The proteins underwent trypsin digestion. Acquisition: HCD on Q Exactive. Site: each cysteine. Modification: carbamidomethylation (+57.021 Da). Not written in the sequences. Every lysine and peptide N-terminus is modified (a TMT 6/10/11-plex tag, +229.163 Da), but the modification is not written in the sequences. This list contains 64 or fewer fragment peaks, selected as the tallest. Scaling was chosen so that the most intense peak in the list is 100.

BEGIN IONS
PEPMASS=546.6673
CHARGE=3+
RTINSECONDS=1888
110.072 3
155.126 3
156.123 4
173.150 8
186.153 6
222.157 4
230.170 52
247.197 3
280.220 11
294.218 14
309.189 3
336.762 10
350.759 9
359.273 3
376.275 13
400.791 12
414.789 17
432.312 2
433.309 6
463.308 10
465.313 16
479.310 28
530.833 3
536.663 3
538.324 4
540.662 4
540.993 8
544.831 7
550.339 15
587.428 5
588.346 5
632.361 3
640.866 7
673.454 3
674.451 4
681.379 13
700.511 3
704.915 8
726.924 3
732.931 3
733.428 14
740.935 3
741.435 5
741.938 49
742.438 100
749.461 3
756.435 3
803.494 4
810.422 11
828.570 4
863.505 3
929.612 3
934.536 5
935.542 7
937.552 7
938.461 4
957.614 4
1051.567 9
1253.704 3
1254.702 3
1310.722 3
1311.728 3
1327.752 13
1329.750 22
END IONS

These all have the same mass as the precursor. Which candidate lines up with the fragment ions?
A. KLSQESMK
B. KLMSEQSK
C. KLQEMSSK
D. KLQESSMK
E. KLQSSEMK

KLQEMSSK, choice C.

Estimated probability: 0.99
Matched peaks: 376.275 [y1] | 463.308 [y2] | 550.339 [y3] | 681.379 [y4] | 810.422 [y5] | 1051.567 [y7] | 587.428 [b1] | 294.218 [b1 2+] | 700.511 [b2] | 350.759 [b2 2+] | 828.570 [b3] | 414.789 [b3 2+] | 957.614 [b4] | 479.310 [b4 2+] | 544.831 [b5 2+] | 588.346 [b6 2+] | 929.612 [a4] | 540.662 [precursor-H2O 3+] | 540.993 [precursor-NH3 3+] | 230.170 [tag ion]